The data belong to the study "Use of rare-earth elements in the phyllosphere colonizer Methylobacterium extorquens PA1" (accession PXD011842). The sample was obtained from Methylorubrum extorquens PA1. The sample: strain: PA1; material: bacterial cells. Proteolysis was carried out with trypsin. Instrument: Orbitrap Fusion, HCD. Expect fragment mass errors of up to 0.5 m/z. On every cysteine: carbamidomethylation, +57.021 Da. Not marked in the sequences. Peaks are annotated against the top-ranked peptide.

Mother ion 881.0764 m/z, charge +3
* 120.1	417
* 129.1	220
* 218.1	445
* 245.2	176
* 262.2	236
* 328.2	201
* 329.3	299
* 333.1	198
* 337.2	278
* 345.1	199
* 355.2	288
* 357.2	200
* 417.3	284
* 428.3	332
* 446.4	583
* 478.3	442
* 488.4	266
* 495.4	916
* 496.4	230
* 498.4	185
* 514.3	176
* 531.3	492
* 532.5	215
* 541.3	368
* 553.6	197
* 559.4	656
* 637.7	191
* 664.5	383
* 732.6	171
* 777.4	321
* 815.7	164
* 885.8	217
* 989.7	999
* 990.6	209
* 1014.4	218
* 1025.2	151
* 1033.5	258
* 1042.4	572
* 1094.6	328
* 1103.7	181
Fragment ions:
| m/z | ion |
|---|---|
| 218.1 | y2 +AK |
| 478.3 | y4 +ME |
| 664.5 | y5 +W |
| 777.4 | y6 +L |
| 495.4 | y8 2+ +PD |
| 1103.7 | y9 +N |
| 1042.4 | y19 2+ |
| 345.1 | b3 +IAC |
| 446.4 | b4 +T |
| 559.4 | b5 +L |
| 488.4 | b9 2+ |
| 129.1 | y1-H2O |
| 329.3 | y3-H2O |
| 428.3 | b4-H2O |
| 541.3 | b5-H2O |
| 989.7 | y8 or b19 2+ |
| 120.1 | imm F |
Possible sequences: {"IACTLPFGDGSNGTFNPDLWMEAK": "90%"}
Calculated mass: 2640.1989 Da | Cleavages seen: 10 of 23 | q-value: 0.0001 | Observed mass: 2640.207 Da | Stretches of unproven order: I1-C3, P6-D9, G10-F15, P17-D18, M21-E22, A23-K24